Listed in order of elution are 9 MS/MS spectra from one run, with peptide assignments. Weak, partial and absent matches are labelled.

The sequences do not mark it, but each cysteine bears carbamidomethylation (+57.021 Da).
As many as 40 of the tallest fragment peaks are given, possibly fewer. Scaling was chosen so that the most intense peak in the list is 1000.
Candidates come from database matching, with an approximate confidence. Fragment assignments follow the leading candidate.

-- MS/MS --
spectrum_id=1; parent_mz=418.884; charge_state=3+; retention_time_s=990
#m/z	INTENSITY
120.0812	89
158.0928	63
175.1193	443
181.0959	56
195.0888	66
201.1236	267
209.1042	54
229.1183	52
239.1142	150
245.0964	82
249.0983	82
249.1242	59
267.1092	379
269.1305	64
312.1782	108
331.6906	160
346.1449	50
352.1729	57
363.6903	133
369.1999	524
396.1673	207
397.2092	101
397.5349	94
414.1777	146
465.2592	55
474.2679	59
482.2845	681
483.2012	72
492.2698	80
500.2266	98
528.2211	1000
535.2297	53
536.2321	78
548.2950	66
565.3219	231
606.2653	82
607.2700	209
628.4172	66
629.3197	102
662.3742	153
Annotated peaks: nothing assigned
Matches: none found
A peptide near this m/z would explain some peaks: HEFNPM(ox)LGHR, charge 3, m/z 418.53; its peaks: y1 175.1193, b2 267.1092, y2 312.1782, y3 369.1999, b3 414.1777, y4 482.2845, b4 528.2211, y5 629.3197

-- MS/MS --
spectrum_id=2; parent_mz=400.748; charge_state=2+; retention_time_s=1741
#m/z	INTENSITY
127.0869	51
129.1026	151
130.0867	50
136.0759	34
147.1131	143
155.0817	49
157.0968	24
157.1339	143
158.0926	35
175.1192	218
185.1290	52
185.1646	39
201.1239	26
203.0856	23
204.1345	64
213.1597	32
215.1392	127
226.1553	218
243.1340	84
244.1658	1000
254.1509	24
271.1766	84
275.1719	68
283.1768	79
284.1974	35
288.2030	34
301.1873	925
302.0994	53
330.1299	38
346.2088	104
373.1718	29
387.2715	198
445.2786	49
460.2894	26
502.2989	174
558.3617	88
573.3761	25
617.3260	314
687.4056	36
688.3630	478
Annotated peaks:
y1 +K: 147.1131
y2 +G: 204.1345
y3 +A: 275.1719
y4 +A: 346.2088
y5 +V: 445.2786
y6 +L: 558.3617
y7 +E: 687.4056
b2 +LE: 243.1340
y1-H2O: 129.1026
y1-NH3: 130.0867
a2: 215.1392
Matches:
* LELVAAGK (prob. 90%)
Apparently also in the isolation window: IADDVLR, charge 2, m/z 401.23; its peaks: y1 175.1192, b2 185.1290, y2 288.2030, y3 387.2715, y4 502.2989, y5 617.3260, y6 688.3630

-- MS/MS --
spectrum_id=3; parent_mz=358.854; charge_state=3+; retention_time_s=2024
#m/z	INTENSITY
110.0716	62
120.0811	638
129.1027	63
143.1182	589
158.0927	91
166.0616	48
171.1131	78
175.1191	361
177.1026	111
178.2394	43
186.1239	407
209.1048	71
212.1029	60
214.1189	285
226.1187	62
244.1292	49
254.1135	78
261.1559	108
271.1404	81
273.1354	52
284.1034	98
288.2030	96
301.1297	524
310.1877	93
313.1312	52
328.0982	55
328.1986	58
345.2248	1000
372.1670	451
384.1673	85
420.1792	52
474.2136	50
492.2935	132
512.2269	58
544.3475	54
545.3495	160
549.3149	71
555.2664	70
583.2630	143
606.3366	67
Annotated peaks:
y1 +R: 175.1191
y2 +I: 288.2030
y3 +G: 345.2248
y4 +F: 492.2935
y5 +G: 549.3149
y6 +G: 606.3366
b2 +YH: 301.1297
b3 +A: 372.1670
b6 +PGG: 583.2630
y1-NH3: 158.0927
y3-NH3: 328.1986
a2: 273.1354
a6: 555.2664
int GI-CO: 143.1182
int GI: 171.1131
int HA: 209.1048
int PGG: 212.1029
int APG: 226.1187
H immonium: 110.0716
F immonium: 120.0811
Matches:
* YHAPGGFGIR (prob. 99%)

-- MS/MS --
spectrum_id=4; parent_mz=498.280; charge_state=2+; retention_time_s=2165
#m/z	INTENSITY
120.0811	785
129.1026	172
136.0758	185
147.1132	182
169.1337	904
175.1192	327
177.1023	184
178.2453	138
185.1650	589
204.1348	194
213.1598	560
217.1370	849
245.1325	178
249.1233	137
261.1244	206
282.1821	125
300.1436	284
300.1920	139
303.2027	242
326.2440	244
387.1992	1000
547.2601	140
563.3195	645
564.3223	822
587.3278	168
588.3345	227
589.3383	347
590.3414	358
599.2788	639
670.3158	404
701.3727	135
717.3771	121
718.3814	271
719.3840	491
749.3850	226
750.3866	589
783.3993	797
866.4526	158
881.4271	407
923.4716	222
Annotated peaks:
y1 +R: 175.1192
y3 +PD: 387.1992
y5 +PD: 599.2788
y5 2+: 300.1436
y6 +A: 670.3158
y7 +L: 783.3993
b2 +VL: 213.1598
b3 +L: 326.2440
a2: 185.1650
int LAP: 282.1821
Matches:
* VLLAPDPDR (prob. 99%)

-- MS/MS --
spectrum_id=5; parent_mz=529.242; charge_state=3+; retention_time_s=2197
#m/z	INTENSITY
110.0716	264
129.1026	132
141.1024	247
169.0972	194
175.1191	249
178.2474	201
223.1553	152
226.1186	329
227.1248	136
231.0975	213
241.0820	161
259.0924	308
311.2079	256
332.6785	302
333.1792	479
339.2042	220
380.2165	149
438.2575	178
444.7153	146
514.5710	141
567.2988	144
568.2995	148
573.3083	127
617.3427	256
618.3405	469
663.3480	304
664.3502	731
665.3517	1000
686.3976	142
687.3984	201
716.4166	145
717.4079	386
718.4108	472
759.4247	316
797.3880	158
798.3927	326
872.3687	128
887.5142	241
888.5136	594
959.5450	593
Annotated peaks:
y1 +R: 175.1191
y7 2+: 444.7153
H immonium: 110.0716
Matches:
* DNM(ox)ALHPEEMVQR (prob. 50%)
* DNMALHPEEM(ox)VQR (prob. 5%)
The doubt is over which residue is modified.

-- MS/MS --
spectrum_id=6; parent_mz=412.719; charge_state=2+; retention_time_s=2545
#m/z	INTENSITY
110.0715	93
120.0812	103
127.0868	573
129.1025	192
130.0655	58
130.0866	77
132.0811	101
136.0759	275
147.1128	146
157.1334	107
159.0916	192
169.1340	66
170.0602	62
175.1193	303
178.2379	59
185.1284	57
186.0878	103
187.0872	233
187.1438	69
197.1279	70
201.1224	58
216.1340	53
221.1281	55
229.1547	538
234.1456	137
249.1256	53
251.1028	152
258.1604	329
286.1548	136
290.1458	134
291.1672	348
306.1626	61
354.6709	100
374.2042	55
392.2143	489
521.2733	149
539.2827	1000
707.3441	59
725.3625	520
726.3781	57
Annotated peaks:
y1 +K: 147.1128
y2 +S: 234.1456
y3 +G: 291.1672
y4 +T: 392.2143
y5 +F: 539.2827
y6 +W: 725.3625
b2 +VW: 286.1548
y1-H2O: 129.1025
y1-NH3: 130.0866
y2-H2O: 216.1340
y4-H2O: 374.2042
y5-H2O: 521.2733
y6-NH3 2+: 354.6709
a2: 258.1604
int FT-CO: 221.1281
int FT: 249.1256
F immonium: 120.0812
W immonium: 159.0916
Matches:
* VWFTGSK (prob. 99%)
Protein match: SLH domain-containing protein (Moth_2341, Q2RG12) | Taxon: Moorella thermoacetica

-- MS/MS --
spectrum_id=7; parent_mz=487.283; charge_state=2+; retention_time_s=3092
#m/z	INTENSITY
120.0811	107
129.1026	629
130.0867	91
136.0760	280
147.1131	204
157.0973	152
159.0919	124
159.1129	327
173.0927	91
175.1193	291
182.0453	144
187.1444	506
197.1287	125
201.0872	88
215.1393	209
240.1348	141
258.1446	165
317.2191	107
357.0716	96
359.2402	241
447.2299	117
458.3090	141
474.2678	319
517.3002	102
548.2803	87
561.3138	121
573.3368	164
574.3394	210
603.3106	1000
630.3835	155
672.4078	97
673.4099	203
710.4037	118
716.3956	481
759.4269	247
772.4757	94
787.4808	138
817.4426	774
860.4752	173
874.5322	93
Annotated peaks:
y1 +K: 147.1131
y5: 517.3002
y6 +L: 630.3835
y7 +E: 759.4269
y8 +T: 860.4752
b2 +LT: 215.1393
y1-H2O: 129.1026
y1-NH3: 130.0867
b2-H2O: 197.1287
a2: 187.1444
Matches:
* LTELADALK (prob. 99%)
Protein match: DNA topoisomerase I (Moth_0675, Q2RKN9) | Taxon: Moorella thermoacetica
Apparently also in the isolation window: GVTLEDIAR, charge 2, m/z 487.27; its peaks: b2 157.0973, y1 175.1193, b3 258.1446, y3 359.2402, y4 474.2678, y5 603.3106, y6 716.3956, y7 817.4426

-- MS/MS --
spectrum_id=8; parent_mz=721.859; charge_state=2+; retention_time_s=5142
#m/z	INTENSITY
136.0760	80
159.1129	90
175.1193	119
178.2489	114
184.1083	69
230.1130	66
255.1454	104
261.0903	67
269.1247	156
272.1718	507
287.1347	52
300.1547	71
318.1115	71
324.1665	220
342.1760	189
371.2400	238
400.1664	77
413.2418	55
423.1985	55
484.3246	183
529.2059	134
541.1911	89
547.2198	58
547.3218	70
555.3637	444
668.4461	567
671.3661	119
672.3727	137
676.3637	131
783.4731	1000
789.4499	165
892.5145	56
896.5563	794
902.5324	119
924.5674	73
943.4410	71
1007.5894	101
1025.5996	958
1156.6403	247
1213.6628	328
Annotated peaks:
y1 +R: 175.1193
y5: 547.3218
y6 +E: 676.3637
y7 +L: 789.4499
y8 +L: 902.5324
b5: 541.1911
Matches:
* (pyro)-QEDGQLLETTIGR (prob. 45%)
* (pyro)-QEDGQILETTIGR (prob. 45%)
The sequence fits with Ile and with Leu.
Apparently also in the isolation window: AGTGMEIDIALVPR, charge 2, m/z 721.89; its peaks: b3 230.1130, y2 272.1718, b4 287.1347, y3 371.2400, y4 484.3246, b6 547.2198, y5 555.3637, y6 668.4461, y7 783.4731, y8 896.5563, y9 1025.5996, y10 1156.6403, y11 1213.6628

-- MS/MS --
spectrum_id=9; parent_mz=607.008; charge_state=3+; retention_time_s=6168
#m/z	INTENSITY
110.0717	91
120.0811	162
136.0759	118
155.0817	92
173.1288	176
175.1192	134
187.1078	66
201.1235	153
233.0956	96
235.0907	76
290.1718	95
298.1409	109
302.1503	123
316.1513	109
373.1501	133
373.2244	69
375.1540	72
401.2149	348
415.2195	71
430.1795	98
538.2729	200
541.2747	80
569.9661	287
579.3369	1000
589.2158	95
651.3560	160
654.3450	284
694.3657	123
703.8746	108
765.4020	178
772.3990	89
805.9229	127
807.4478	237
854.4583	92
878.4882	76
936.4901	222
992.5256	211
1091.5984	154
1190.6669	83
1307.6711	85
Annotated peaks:
y1 +R: 175.1192
y5: 579.3369
y5 2+: 290.1718
y6 +D: 694.3657
y7 +A: 765.4020
y8 +L: 878.4882
y9 +N: 992.5256
y10 +V: 1091.5984
y11 +V: 1190.6669
b2 +LS: 201.1235
a2: 173.1288
int SLD-H2O: 298.1409
int SLD: 316.1513
int DSIV: 415.2195
H immonium: 110.0717
Matches:
* LSLDSIVVNLADPGLHR (prob. 98%)

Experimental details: The sample was sourced from Moorella thermoacetica ATCC 39073. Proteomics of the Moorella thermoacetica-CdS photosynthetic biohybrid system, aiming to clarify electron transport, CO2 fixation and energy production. The sample: strain: ATCC 39073. The proteins had been digested by trypsin. Fragmentation: HCD; instrument: Orbitrap Fusion Lumos.